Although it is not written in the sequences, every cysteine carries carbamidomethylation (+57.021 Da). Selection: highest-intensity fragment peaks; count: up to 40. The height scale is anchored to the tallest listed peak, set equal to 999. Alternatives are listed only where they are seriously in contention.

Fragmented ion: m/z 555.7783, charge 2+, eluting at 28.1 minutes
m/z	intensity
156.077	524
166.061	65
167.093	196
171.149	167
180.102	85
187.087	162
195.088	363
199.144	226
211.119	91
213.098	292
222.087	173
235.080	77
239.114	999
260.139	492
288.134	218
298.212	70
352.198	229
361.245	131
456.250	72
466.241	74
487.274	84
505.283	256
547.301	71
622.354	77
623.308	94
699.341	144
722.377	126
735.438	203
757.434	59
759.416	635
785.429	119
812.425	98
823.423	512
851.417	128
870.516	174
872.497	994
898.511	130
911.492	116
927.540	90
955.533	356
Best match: TWTVM[Oxidation]DK[hydroxyisobutyryl]K
P(correct): 70%
Competing matches: TWTVM[Oxidation]DKK[hydroxyisobutyryl] [5%]
The peaks do not settle the modification site.
What each peak is, taking the likeliest candidate:
823.423  y6
260.139  a2
288.134  b2
361.245  y2
722.377  y5
623.308  y4

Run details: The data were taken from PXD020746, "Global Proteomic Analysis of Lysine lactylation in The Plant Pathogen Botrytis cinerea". Conditions of this sample: organism: Botrytis cinerea; strain: B05.10; material: mycelium; genotype: wild type; medium: YEPD; extract: anti-lactyllysine enriched tryptic peptides. For digestion, trypsin was used. Fragmentation by HCD; spectra measured on Q Exactive HF.